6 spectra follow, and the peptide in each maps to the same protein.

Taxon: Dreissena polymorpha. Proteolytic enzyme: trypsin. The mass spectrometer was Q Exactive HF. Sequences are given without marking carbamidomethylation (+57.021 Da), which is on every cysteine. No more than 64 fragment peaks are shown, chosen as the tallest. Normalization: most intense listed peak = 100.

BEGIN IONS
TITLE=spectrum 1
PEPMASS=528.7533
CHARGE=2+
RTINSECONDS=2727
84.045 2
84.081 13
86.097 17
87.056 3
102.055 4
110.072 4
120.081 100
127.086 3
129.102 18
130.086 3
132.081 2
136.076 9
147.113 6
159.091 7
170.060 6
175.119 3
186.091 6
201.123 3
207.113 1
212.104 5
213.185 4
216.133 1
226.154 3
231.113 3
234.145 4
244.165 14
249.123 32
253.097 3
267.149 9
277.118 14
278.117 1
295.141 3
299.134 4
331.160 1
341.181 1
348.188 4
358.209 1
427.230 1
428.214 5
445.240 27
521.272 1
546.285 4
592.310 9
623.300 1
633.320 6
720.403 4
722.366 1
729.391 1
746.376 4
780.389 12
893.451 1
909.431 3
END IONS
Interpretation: FEFSTPNSK
How sure: 0.99
Peak identities: 147.113 is y1 | 234.145 is y2 | 348.188 is y3 | 445.240 is y4 | 546.285 is y5 | 633.320 is y6 | 780.389 is y7 | 909.431 is y8 | 277.118 is b2 | 129.102 is y1-H2O | 130.086 is y1-NH3 | 216.133 is y2-H2O | 331.160 is y3-NH3 | 427.230 is y4-H2O | 428.214 is y4-NH3 | 249.123 is a2 | 212.104 is int PN | 299.134 is int PNS | 84.045 is immonium E-H2O | 84.081 is immonium K-NH3 | 87.056 is immonium N | 102.055 is immonium E | 120.081 is immonium F

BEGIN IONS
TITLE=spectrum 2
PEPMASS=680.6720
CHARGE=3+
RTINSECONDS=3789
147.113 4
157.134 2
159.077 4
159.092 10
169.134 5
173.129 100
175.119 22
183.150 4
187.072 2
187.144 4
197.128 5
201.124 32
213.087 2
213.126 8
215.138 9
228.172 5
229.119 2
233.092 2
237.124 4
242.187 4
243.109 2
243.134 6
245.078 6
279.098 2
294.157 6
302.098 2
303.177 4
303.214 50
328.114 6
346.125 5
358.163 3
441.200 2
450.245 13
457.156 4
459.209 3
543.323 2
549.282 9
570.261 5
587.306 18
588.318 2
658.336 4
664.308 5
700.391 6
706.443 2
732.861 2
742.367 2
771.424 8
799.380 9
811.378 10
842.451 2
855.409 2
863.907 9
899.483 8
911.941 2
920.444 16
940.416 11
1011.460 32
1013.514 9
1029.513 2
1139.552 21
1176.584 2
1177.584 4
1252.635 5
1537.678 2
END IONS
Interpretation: SILEDETLKAEFDMDKR
How sure: 0.99
Peak identities: 175.119 is y1 | 303.214 is y2 | 549.282 is y4 | 664.308 is y5 | 811.378 is y6 | 940.416 is y7 | 1011.460 is y8 | 1139.552 is y9 | 1252.635 is y10 | 799.380 is y13²⁺ | 863.907 is y14²⁺ | 920.444 is y15²⁺ | 201.124 is b2 | 732.861 is y12-H2O²⁺ | 173.129 is a2 | 187.144 is int TL-CO | 197.128 is int TL-H2O | 215.138 is int TL | 242.187 is int LK | 243.134 is int LE | 245.078 is int ED | 328.114 is int DET-H2O | 346.125 is int DET | 358.163 is int LED | 459.209 is int DETL

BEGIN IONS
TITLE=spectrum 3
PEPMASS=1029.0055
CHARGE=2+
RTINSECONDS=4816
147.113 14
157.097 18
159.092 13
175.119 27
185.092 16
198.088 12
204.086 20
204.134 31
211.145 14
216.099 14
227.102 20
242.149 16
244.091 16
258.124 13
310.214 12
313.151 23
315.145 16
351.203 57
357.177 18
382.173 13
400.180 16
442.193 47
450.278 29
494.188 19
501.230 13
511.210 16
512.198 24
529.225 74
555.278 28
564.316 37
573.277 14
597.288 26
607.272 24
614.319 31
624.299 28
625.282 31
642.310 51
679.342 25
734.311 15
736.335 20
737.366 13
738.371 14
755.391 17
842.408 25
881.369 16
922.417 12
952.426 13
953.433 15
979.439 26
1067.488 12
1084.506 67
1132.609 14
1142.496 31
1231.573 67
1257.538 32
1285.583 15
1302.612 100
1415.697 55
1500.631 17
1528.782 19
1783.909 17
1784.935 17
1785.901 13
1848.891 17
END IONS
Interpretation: SPTNELIAFGGQYDNVFGK
How sure: 0.99
Peak identities: 147.113 is y1 | 204.134 is y2 | 351.203 is y3 | 564.316 is y5 | 679.342 is y6 | 842.408 is y7 | 1084.506 is y10 | 1231.573 is y11 | 1302.612 is y12 | 1415.697 is y13 | 1528.782 is y14 | 185.092 is b2 | 400.180 is b4 | 529.225 is b5 | 642.310 is b6 | 755.391 is b7 | 953.433 is y8-NH3 | 1067.488 is y10-NH3 | 1285.583 is y12-NH3 | 382.173 is b4-H2O | 511.210 is b5-H2O | 512.198 is b5-NH3 | 624.299 is b6-H2O | 625.282 is b6-NH3 | 738.371 is b7-NH3 | 157.097 is a2 | 501.230 is a5 | 614.319 is a6 | 198.088 is int TN-H2O | 216.099 is int TN | 244.091 is int NE | 313.151 is int PTN | 357.177 is int NEL | 442.193 is int PTNE | 555.278 is int PTNEL

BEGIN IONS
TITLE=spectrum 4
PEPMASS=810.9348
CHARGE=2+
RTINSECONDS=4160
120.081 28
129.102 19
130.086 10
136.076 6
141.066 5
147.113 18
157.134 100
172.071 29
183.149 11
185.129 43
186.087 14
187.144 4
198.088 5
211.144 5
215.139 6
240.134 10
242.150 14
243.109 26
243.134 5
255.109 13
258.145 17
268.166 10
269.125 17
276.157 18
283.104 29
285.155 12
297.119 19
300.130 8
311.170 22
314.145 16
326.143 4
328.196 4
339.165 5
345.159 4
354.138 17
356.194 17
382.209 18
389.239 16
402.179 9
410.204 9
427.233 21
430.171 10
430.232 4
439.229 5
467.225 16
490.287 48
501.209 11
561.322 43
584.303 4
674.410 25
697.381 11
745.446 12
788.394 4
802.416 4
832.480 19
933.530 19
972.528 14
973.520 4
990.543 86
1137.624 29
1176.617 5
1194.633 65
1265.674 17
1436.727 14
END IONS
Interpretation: AIGNAGFGTSAIATLEK
How sure: 0.99
Peak identities: 147.113 is y1 | 276.157 is y2 | 389.239 is y3 | 490.287 is y4 | 561.322 is y5 | 674.410 is y6 | 745.446 is y7 | 832.480 is y8 | 933.530 is y9 | 990.543 is y10 | 1137.624 is y11 | 1194.633 is y12 | 1265.674 is y13 | 1436.727 is y15 | 185.129 is b2 | 242.150 is b3 | 356.194 is b4 | 427.233 is b5 | 129.102 is y1-H2O | 130.086 is y1-NH3 | 258.145 is y2-H2O | 972.528 is y10-H2O | 973.520 is y10-NH3 | 1176.617 is y12-H2O | 339.165 is b4-NH3 | 410.204 is b5-NH3 | 467.225 is b6-NH3 | 157.134 is a2 | 328.196 is a4 | 802.416 is parent-NH3²⁺ | 172.071 is int GN | 186.087 is int NA | 187.144 is int TL-CO | 215.139 is int TL | 243.109 is int GNA | 243.134 is int LE | 285.155 is int IGN | 300.130 is int GNAG | 120.081 is immonium F

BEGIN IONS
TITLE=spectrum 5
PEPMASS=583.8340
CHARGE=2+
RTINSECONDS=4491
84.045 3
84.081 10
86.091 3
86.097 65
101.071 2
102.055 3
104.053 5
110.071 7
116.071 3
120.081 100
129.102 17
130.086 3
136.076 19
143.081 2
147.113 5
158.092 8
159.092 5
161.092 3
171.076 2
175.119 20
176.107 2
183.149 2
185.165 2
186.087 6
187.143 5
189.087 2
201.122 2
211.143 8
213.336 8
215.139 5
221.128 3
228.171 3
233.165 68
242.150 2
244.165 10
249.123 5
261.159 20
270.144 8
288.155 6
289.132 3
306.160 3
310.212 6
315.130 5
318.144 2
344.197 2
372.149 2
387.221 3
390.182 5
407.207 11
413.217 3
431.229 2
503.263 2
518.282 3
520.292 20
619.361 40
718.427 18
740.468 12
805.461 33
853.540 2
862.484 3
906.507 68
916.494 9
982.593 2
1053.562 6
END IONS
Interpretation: LFTSVVLTMR
How sure: 0.99
Peak identities: 175.119 is y1 | 306.160 is y2 | 407.207 is y3 | 520.292 is y4 | 619.361 is y5 | 718.427 is y6 | 805.461 is y7 | 906.507 is y8 | 261.159 is b2 | 158.092 is y1-NH3 | 289.132 is y2-NH3 | 390.182 is y3-NH3 | 503.263 is y4-NH3 | 518.282 is y9-H2O²⁺ | 344.197 is b3-H2O | 431.229 is b4-H2O | 233.165 is a2 | 161.092 is int TS-CO | 171.076 is int TS-H2O | 187.143 is int LT-CO | 189.087 is int TS | 215.139 is int LT | 221.128 is int FT-CO | 249.123 is int FT | 270.144 is int TSV-H2O | 288.155 is int TSV | 387.221 is int TSVV | 86.097 is immonium L/I | 104.053 is immonium M | 120.081 is immonium F

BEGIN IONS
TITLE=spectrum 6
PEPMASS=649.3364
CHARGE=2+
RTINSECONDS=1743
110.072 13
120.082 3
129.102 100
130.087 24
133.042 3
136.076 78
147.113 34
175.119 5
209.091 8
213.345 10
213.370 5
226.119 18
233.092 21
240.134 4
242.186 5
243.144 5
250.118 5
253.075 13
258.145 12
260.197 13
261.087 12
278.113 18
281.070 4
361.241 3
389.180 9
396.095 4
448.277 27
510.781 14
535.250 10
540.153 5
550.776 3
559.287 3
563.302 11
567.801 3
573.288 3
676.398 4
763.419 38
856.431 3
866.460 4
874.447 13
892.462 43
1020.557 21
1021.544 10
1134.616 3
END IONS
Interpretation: YNKESIDSTLK
How sure: 0.99
Peak identities: 147.113 is y1 | 260.197 is y2 | 361.241 is y3 | 448.277 is y4 | 563.302 is y5 | 763.419 is y7 | 892.462 is y8 | 1020.557 is y9 | 510.781 is y9²⁺ | 567.801 is y10²⁺ | 278.113 is b2 | 535.250 is b4 | 129.102 is y1-H2O | 130.087 is y1-NH3 | 242.186 is y2-H2O | 874.447 is y8-H2O | 559.287 is y10-NH3²⁺ | 261.087 is b2-NH3 | 389.180 is b3-NH3 | 250.118 is a2 | 240.134 is int KE-H2O | 243.144 is int NK | 258.145 is int KE | 136.076 is immonium Y

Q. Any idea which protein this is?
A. Vitellogenin domain-containing protein (DPMN_085284, A0A9D3YGL5).